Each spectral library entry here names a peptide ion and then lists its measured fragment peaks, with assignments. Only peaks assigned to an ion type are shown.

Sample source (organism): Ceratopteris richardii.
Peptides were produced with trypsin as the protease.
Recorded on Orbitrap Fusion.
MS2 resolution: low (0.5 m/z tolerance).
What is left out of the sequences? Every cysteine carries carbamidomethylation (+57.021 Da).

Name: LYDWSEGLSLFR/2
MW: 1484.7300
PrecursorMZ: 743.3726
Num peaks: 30
249.23 18 a2
277.15 12 b2
322.17 16 y2
392.20 23 b3
435.30 16 y3
522.32 99 y4
523.29 15 y4 isotope
550.22 13 a4
578.25 21 b4
635.47 13 y5
665.27 12 b5
692.35 59 y6
693.28 30 y6 isotope
734.19 30 prec-H2O 2+
776.33 9 b6-H2O
794.28 18 b6
821.46 34 y7
822.42 13 y7 isotope
908.52 75 y8
909.58 25 y8 isotope
946.40 13 b8-H2O
964.39 36 b8
965.31 19 b8 isotope
1051.49 10 b9
1094.60 40 y9
1095.58 21 y9 isotope
1146.56 12 b10-H2O
1164.59 9 b10
1209.55 100 y10
1210.54 44 y10 isotope
P(correct): 99%

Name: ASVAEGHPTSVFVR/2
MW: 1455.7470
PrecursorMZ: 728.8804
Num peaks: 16
421.12 9 y3
472.10 7 y8 2+
555.59 7 y10-H2O 2+
600.07 8 y11 2+
652.13 44 b7
652.99 15 b7 isotope
693.32 24 y13 2+
708.09 10 y6
719.52 48 prec-H2O 2+
805.23 100 y7
806.23 39 y7 isotope
942.24 13 y8
999.32 22 y9
1000.31 18 y9 isotope
1128.38 10 y10
1129.44 7 y10 isotope
P(correct): 99%

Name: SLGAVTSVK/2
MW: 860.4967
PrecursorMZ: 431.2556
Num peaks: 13
172.97 24 a2
201.04 20 b2
258.04 3 b3
329.06 7 b4
410.17 3 b5-H2O
411.18 1 b5-H2O isotope
421.87 27 prec-H2O 2+
533.14 11 y5
534.14 3 y5 isotope
604.21 3 y6
605.20 1 y6 isotope
661.16 100 y7
662.16 30 y7 isotope
P(correct): 99%